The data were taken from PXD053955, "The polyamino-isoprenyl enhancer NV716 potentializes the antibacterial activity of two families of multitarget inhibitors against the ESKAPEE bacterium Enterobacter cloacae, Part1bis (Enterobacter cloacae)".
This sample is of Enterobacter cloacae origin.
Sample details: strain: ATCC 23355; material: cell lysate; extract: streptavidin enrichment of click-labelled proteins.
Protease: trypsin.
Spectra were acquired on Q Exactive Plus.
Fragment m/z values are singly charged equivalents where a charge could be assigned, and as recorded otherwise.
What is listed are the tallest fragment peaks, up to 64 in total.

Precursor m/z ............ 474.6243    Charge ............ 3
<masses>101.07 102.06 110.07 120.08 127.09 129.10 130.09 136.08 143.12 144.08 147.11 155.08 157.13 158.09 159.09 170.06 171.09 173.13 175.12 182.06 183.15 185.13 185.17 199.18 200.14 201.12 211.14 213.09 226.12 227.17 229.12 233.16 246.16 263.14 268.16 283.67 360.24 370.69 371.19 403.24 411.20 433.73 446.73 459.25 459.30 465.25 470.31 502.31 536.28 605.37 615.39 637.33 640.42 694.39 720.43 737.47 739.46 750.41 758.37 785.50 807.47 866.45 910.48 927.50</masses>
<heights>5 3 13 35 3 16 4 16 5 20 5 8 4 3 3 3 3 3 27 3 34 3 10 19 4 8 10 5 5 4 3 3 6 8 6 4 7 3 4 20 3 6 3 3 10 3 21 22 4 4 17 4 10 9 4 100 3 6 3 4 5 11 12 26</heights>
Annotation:
* 175.12 = y1
* 403.24 = y3
* 502.31 = y4
* 615.39 = y5
* 785.50 = y7
* 227.17 = b2
* 694.39 = b8
* 807.47 = b9
* 158.09 = y1-NH3
* 199.18 = a2
* 101.07 = Q immonium
Candidate peptides:
  LLGGPQAGIIVGK[+43.0058]R (very likely)
Formula: C63H112N20O17
Mass error: -0.3 ppm
Intensity explained: 21%
Bonds covered: 7 of 13
Residues the ladder does not order: G3-A7, G12-K13